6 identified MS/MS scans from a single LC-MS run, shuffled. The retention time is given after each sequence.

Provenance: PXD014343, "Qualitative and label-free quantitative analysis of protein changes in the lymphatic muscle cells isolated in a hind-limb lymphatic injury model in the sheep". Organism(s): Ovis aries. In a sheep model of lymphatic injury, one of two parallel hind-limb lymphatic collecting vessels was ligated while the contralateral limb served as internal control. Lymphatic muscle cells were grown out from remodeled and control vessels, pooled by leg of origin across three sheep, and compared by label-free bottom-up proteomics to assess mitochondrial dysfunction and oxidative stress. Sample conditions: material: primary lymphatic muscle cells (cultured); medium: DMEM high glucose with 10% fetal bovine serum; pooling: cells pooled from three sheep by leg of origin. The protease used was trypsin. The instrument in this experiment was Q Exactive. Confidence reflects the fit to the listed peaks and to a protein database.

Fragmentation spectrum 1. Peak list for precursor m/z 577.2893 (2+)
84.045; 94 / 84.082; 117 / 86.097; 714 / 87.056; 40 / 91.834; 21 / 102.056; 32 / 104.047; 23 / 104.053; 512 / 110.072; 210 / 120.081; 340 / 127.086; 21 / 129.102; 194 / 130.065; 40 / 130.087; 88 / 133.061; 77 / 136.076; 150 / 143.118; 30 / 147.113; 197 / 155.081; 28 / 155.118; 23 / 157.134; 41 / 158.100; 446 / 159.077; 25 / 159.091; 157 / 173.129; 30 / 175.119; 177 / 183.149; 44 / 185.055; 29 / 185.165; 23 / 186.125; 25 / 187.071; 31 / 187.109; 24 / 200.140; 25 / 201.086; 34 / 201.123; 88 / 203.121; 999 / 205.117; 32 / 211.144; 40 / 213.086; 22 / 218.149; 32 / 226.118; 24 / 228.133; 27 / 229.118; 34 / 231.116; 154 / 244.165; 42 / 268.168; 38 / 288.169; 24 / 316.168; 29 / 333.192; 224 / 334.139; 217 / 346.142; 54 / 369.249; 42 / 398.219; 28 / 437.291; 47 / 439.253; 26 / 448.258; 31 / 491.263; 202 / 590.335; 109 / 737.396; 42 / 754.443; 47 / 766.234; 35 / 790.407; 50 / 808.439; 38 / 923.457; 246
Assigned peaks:
mz,ion
147.11,y1 +K
333.19,y2 +W
491.26,y4 +GT
590.34,y5 +V
737.40,y6 +F
808.44,y7 +A
923.46,y8 +D
231.12,b2 +MV
346.14,b3 +D
129.10,y1-H2O
130.09,y1-NH3
316.17,y2-NH3
203.12,a2
159.08,GT internal
187.07,DA internal
334.14,DAF internal
84.08,imm K-NH3
104.05,imm M
120.08,imm F
159.09,imm W
Peptide: MVDAFVGTWK
P(correct): 0.99
tR = 62.9 min

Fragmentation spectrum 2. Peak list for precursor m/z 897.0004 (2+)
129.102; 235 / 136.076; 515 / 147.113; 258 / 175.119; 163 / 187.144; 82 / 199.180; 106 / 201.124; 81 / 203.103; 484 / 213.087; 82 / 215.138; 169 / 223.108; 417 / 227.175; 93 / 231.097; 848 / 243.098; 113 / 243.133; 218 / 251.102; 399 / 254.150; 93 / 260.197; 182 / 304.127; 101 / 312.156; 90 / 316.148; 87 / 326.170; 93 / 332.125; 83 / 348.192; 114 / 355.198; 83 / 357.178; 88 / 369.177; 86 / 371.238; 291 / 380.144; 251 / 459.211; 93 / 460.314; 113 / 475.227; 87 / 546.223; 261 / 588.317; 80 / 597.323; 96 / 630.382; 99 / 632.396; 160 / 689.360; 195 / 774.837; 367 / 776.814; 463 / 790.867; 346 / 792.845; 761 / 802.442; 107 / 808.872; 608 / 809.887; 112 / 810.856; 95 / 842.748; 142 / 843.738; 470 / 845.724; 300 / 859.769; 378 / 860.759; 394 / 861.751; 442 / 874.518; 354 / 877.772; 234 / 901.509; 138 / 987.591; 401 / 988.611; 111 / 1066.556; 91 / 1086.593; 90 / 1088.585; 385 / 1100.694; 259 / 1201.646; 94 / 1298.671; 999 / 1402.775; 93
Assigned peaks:
mz,ion
147.11,y1 +K
260.20,y2 +L
460.31,y4 +SI
632.40,y6 +TA
874.52,y8 +EI
1100.69,y10 +LI
231.10,b2 +TE
459.21,b4 +LD
129.10,y1-H2O
213.09,b2-H2O
326.17,b3-H2O
203.10,a2
316.15,LDS internal
348.19,SFL internal
Peptide: TELDSFLIEITASILK
P(correct): 0.99
tR = 111.3 min

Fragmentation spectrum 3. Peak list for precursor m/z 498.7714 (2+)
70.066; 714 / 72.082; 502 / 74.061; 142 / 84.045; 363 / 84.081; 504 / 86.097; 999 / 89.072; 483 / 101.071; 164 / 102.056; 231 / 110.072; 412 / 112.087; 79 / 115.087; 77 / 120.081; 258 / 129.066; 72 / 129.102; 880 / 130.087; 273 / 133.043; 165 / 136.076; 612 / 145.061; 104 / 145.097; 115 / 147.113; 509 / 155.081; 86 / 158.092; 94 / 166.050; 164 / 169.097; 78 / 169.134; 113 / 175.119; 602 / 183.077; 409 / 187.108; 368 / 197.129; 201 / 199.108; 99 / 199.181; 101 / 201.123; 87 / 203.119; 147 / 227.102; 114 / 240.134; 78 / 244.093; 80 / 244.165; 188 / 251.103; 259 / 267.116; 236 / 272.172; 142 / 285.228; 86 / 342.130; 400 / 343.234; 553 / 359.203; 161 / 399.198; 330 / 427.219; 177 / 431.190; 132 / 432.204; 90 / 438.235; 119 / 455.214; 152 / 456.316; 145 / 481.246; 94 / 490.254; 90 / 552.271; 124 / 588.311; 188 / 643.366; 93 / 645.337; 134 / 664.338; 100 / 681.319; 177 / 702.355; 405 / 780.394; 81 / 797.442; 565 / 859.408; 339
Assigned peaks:
mz,ion
147.11,y1 +K
343.23,y3 +PV
456.32,y4 +I
797.44,y7 +PED
129.10,y1-H2O
130.09,y1-NH3
183.08,b2-NH3
490.25,p-NH3²⁺
342.13,PED internal
455.21,PEDI internal
70.07,imm P
72.08,imm V
84.05,imm E-H2O
84.08,imm K-NH3
86.10,imm L/I
101.07,imm Q
102.06,imm E
Peptide: AQPEDIPVK
P(correct): 0.99
tR = 23.0 min

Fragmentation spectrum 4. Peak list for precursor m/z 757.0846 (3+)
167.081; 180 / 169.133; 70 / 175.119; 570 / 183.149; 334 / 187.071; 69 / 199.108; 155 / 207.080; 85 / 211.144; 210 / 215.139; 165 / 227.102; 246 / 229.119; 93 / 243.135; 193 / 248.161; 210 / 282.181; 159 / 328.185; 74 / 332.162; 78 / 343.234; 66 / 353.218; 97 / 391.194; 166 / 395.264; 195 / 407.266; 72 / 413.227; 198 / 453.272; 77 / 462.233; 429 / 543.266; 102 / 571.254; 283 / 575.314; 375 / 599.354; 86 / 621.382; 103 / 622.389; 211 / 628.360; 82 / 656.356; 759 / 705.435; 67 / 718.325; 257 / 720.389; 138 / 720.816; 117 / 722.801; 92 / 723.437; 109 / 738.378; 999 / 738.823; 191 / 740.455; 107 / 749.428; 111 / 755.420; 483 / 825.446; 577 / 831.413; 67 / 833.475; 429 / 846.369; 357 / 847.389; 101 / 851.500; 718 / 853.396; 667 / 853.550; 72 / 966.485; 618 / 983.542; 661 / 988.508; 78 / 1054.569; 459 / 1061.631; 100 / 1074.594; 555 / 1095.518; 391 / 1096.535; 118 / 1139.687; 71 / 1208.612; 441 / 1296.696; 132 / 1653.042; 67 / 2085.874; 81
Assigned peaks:
mz,ion
175.12,y1 +R
391.19,y3 +TD
462.23,y4 +A
575.31,y5 +I
738.38,y6 +Y
853.40,y7 +D
966.49,y8 +L
1095.52,y9 +E
1208.61,y10 +L
211.14,b2 +IP
282.18,b3 +A
395.26,b4 +L
622.39,b6 +LN
723.44,b7 +T
851.50,b8 +Q
1061.63,b10 +PL
705.44,b7-H2O
833.48,b8-H2O
183.15,a2
215.14,LE-CO internal
229.12,LD internal
243.14,LE internal
453.27,PLLE internal
Peptide: IPALLNTQPLLELDYIATDR
P(correct): 0.99
tR = 104.5 min

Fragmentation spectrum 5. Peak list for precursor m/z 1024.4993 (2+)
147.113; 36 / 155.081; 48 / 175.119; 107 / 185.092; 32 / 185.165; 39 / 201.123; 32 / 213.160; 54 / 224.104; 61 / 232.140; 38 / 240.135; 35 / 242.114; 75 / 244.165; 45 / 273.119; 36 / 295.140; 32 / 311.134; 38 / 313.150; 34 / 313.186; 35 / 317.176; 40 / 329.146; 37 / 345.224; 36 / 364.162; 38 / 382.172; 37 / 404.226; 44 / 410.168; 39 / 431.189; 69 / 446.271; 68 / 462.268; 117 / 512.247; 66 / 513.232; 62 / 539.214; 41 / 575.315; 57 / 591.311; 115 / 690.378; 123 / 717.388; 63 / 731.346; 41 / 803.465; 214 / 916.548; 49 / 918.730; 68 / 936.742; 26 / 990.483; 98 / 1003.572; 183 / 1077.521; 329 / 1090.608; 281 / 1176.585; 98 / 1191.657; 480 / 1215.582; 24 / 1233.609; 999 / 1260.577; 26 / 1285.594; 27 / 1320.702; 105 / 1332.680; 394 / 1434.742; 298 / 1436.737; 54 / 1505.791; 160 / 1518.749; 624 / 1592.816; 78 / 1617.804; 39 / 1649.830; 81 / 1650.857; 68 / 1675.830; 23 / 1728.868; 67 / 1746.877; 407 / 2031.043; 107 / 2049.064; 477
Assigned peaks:
mz,ion
175.12,y1 +R
446.27,y4 +ALS
575.32,y5 +E
717.39,y7 +AA
990.48,y10 +GSE
1077.52,y11 +S
1176.59,y12 +V
1233.61,y13 +G
1332.68,y14 +V
1518.75,y15 +W
1617.80,y16 +V
273.12,b3 +GTN
431.19,b5 +TG
1215.58,y13-H2O
512.25,b6-H2O
513.23,b6-NH3
201.12,LS internal
Peptide: GTNTGVWVGVSGSEAAEALSR
P(correct): 0.90
tR = 68.2 min

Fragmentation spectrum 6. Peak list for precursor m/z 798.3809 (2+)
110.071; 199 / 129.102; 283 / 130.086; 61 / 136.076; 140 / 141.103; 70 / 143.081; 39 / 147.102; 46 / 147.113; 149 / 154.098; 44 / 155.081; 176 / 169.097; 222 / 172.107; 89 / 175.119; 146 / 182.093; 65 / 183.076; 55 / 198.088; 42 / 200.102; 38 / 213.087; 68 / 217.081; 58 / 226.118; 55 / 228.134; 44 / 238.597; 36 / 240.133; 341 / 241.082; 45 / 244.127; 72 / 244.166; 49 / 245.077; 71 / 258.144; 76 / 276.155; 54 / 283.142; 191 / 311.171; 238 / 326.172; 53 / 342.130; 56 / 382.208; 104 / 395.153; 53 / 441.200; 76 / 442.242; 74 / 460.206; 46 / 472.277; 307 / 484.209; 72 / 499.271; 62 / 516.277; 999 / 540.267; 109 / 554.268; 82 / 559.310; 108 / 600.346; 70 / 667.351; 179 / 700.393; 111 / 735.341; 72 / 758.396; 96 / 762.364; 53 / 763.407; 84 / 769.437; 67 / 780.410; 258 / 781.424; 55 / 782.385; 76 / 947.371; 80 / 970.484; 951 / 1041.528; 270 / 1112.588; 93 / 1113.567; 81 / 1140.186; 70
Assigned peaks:
mz,ion
147.11,y1 +K
276.16,y2 +E
472.28,y4 +PV
559.31,y5 +S
970.48,y10
1041.53,y11 +A
245.08,b2 +DE
342.13,b3 +P
484.21,b5 +AA
129.10,y1-H2O
130.09,y1-NH3
258.14,y2-H2O
395.15,b4-H2O
217.08,a2
200.10,AGA internal
240.13,PAA internal
311.17,PAAA internal
326.17,PVE internal
382.21,PAAAA internal
Peptide: DEPAAAAPDAGASPVEK
P(correct): 0.99
tR = 29.0 min